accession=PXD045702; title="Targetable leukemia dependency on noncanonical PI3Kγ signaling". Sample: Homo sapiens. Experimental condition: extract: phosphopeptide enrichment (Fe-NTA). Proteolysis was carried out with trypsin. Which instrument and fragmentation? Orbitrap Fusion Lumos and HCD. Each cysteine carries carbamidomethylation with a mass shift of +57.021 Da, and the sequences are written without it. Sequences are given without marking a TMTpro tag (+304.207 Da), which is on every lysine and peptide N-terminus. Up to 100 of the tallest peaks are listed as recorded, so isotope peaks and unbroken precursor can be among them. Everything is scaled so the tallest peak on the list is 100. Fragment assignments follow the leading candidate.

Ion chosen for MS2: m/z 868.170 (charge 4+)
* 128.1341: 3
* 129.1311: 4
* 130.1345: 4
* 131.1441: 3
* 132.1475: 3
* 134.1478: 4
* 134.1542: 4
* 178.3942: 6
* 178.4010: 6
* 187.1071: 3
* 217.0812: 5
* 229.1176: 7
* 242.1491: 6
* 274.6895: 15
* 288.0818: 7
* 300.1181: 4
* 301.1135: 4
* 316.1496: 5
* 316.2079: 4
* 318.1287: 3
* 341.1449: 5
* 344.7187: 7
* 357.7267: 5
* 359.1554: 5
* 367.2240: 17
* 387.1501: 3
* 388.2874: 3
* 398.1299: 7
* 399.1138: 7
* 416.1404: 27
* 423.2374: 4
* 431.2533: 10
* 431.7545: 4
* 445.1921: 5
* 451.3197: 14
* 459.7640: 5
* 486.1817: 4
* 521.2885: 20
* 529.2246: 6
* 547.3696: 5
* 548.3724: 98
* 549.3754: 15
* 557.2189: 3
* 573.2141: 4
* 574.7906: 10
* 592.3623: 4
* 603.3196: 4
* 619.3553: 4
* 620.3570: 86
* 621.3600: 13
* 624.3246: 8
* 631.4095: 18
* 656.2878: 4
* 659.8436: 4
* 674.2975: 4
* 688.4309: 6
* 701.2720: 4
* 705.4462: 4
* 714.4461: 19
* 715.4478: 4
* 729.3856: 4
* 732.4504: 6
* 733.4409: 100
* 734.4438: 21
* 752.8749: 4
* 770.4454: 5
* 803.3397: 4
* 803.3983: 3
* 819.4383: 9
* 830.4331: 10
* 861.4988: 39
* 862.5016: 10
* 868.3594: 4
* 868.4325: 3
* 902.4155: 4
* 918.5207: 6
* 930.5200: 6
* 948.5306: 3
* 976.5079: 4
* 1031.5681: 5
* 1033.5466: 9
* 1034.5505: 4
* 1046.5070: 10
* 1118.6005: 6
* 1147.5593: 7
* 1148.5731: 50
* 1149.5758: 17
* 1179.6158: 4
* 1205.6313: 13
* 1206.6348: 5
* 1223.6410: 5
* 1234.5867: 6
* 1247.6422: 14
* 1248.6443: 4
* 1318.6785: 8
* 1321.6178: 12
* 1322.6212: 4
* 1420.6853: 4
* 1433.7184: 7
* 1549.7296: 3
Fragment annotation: 451.3197 = y(1), 548.3724 = y(2), 274.6895 = y(2)(2+), 729.3856 = y(3), 830.4331 = y(4), 1046.5070 = y(6), 1147.5593 = y(7), 1234.5867 = y(8), 1321.6178 = y(9), 1420.6853 = y(10), 1549.7296 = y(11), 521.2885 = b(2), 620.3570 = b(3), 733.4409 = b(4), 861.4988 = b(5), 918.5207 = b(6), 1033.5466 = b(7), 1148.5731 = b(8), 1247.6422 = b(9), 1318.6785 = b(10), 1433.7184 = b(11), 631.4095 = y(3)-H3PO4, 316.2079 = y(3)-H3PO4(2+), 732.4504 = y(4)-H3PO4, 431.2533 = y(5)-H3PO4(2+), 948.5306 = y(6)-H3PO4, 1223.6410 = y(9)-H3PO4, 592.3623 = a(3), 705.4462 = a(4), 187.1071 = VS internal, 217.0812 = SE internal, 229.1176 = EV internal, 242.1491 = IQ internal, 288.0818 = GDD internal, 300.1181 = TSE-H2O internal, 301.1135 = QGD internal, 316.1496 = SEV internal, 318.1287 = TSE internal, 359.1554 = ADAT internal, 387.1501 = GDDV internal, 416.1404 = QGDD internal, 445.1921 = SEVE internal, 128.1341 = tag reporter, 129.1311 = tag reporter, 130.1345 = tag reporter, 131.1441 = tag reporter, 132.1475 = tag reporter, 134.1478 = tag reporter, 134.1542 = tag reporter, 431.7545 = y(5)-H3PO4(2+) M+1, 549.3754 = y(2) M+1, 621.3600 = b(3) M+1, 734.4438 = b(4) M+1, 862.5016 = b(5) M+1, 1034.5505 = b(7) M+1, 1149.5758 = b(8) M+1, 1248.6443 = b(9) M+1, 1322.6212 = y(9) M+1
Plausible peptides:
* TDVIQGDDVADATSEVEVSSTSETT[Phospho]PK 99%
Molecular formula: C129[13C]14H236N31[15N]4O61P
Calculated mass: 3468.6530 Da
Protein match: E3 SUMO-protein ligase RanBP2 (RANBP2, P49792)
Organism: Homo sapiens
Order taken from the database: T1-D2, A12-V16, S22-E23